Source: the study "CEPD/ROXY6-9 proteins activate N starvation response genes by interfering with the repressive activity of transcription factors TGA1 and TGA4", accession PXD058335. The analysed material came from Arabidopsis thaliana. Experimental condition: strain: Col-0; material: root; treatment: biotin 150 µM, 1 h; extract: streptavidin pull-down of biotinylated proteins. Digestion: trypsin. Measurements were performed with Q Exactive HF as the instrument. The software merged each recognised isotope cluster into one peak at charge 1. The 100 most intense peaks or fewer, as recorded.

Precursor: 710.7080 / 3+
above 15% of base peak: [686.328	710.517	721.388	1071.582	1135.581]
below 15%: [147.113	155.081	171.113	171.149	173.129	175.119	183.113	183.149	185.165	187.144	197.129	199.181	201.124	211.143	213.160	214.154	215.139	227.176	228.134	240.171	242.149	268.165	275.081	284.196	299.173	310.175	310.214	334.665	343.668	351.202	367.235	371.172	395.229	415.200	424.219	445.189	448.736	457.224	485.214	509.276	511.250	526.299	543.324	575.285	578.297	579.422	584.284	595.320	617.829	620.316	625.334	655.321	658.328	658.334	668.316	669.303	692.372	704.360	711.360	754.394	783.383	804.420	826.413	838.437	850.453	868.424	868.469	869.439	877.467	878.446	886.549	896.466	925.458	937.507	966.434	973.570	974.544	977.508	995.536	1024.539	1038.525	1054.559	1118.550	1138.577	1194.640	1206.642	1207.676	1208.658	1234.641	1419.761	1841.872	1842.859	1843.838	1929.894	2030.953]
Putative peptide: QIGINC(cam)PIVPGIM(ox)PISNYK (confidence 99%)
Molecular formula: C95H156N24O27S2; Mass error: +0.4 ppm; Intensity explained: 68%; Cleavages seen: 14 of 18; Order not shown by the fragments: Q1-I2, I4-N5, G11-I12, P14-I15
Marked peaks: y1 (147.113), PG internal (155.081), IG internal (171.113), IS-CO internal (173.129), IS-H2O internal (183.113), PI-CO internal (183.149), IV-CO internal (185.165), VP internal (197.129), IS internal (201.124), PI internal (211.143), IV internal (213.160), a2 (214.154), IN internal (228.134), b2 (242.149), PGI internal (268.165), NC(cam) internal (275.081), IGI internal (284.196), b3 (299.173), y2 (310.175), PIV internal (310.214), IVPG internal (367.235), C(cam)PI internal (371.172), b4-NH3 (395.229), PGIM(ox) internal (415.200), y3 (424.219), GINC(cam) internal (445.189), INC(cam)P internal (485.214), b5-NH3 (509.276), y4 (511.250), b5 (526.299), PISNY internal (575.285), y11++ (617.829), PGIM(ox)PI internal (625.334), a6 (658.334), b6-H2O (668.316), b6-NH3 (669.303), b6 (686.328), y6-NH3 (704.360), y6 (721.388), b7 (783.383), y7-CH4SO (804.420), y7 (868.424), a8 (868.469), b8 (896.466), b9 (995.536), y9 (1038.525), y10-CH4SO (1071.582), y10-NH3 (1118.550), y10 (1135.581), y11 (1234.641)